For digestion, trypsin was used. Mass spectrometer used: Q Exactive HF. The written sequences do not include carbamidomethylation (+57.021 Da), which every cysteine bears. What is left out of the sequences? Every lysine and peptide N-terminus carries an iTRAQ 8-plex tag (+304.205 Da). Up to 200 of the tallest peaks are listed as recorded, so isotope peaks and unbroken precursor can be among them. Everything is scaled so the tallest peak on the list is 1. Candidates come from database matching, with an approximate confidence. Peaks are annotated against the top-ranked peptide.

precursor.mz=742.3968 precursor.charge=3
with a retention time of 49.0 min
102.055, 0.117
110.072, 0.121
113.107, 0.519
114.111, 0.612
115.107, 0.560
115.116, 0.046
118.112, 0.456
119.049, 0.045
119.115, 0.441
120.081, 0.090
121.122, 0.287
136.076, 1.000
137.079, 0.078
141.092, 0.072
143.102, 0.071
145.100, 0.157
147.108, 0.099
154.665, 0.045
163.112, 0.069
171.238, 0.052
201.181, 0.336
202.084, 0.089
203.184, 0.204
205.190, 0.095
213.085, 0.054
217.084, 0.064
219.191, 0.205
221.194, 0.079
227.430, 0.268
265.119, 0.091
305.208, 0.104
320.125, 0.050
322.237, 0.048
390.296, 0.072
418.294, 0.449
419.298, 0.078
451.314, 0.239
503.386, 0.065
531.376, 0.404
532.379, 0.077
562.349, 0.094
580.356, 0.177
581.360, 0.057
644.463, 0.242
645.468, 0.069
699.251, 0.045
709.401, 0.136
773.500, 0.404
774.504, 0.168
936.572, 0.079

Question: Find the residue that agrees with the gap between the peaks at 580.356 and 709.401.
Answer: The spacing of 129.045 matches glutamate (E), whose residue mass is 129.043.

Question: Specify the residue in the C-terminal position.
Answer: Lysine, symbol K.

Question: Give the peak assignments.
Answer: y1 451.314; y2 580.356; y3 709.401; b1 418.294; b2 531.376; b3 644.463; b4 773.500; b5 936.572; y2-H2O 562.349; a1 390.296; a2 503.386; internal YT 265.119; immonium E 102.055; immonium Y 136.076; intact tag 305.208; tag reporter 113.107; tag reporter 114.111; tag reporter 115.107; tag reporter 115.116; tag reporter 118.112; tag reporter 119.115; tag reporter 121.122; immonium Y M+1 137.079; b1 M+1 419.298; b2 M+1 532.379; y2 M+1 581.360; b3 M+1 645.468; b4 M+1 774.504

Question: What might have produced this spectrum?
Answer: LLLEYTDSNYEEK
Match confidence: confident, 99%

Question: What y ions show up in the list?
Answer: y1, y2 and y3.

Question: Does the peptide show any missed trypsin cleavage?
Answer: None were missed.

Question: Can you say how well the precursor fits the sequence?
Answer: By calculation the m/z is 742.3981, which means an error of -1.7 ppm.